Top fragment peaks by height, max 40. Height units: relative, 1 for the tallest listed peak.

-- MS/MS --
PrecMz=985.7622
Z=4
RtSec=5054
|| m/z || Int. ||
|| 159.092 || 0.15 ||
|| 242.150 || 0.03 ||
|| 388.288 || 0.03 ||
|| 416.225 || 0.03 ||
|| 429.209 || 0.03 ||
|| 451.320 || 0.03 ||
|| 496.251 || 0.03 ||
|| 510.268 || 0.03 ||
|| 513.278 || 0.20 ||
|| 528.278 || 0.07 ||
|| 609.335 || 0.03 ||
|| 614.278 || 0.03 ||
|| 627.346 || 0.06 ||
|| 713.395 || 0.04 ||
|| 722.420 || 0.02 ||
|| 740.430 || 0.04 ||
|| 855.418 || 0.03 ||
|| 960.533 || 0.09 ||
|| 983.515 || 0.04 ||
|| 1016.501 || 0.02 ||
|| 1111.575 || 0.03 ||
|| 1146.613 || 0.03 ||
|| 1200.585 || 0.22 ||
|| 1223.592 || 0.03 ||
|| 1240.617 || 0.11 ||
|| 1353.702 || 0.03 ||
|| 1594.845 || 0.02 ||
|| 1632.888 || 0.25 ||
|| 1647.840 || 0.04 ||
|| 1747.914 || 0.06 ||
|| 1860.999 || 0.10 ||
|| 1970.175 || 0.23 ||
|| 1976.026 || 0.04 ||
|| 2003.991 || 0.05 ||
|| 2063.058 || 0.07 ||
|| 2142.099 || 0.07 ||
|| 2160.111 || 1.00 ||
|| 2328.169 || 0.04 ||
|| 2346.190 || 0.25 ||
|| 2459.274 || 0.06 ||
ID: TAGAQVVLNEQELQLWPSDLDK(tmtpro)PSSSESLPPGSR
Match probability: 0.99
Modifications: a TMTpro tag on K22; Formula: C165[13C]7H276N44[15N]2O59; Monoisotopic mass: 3939.0186 Da; Precursor error: +0.3 ppm; Bonds covered: 21 of 33; Stretches of unproven order: T1-Q5, N9-E10, P23-S24, S25-E27, S28-L29, P31-R34
Ion assignments: 416.225 [y4]; 513.278 [y5]; 713.395 [y7]; 1016.501 [y10]; 1200.585 [y12]; 1632.888 [y13]; 1747.914 [y14]; 1860.999 [y15]; 1976.026 [y16]; 2063.058 [y17]; 2160.111 [y18]; 2346.190 [y19]; 2459.274 [y20]; 429.209 [b5]; 528.278 [b6]; 627.346 [b7]; 740.430 [b8]; 983.515 [b10]; 1111.575 [b11]; 1240.617 [b12]; 1353.702 [b13]; 1594.845 [b15]; 496.251 [y5-NH3]; 2142.099 [y18-H2O]; 2328.169 [y19-H2O]; 510.268 [b6-H2O]; 609.335 [b7-H2O]; 722.420 [b8-H2O]; 1223.592 [b12-NH3]; 242.150 [int(LQ)]; 960.533 [int(PSDLDK(tmtpro))]; 159.092 [imm W]

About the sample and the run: Species: Rattus norvegicus. Conditions of this sample: material: hippocampus; time: young adult (8 weeks old at start); tmt mix: ethanol gavage and water gavage rats; fraction: 16. The digesting enzyme was trypsin. For these measurements the instrument was Q Exactive HF.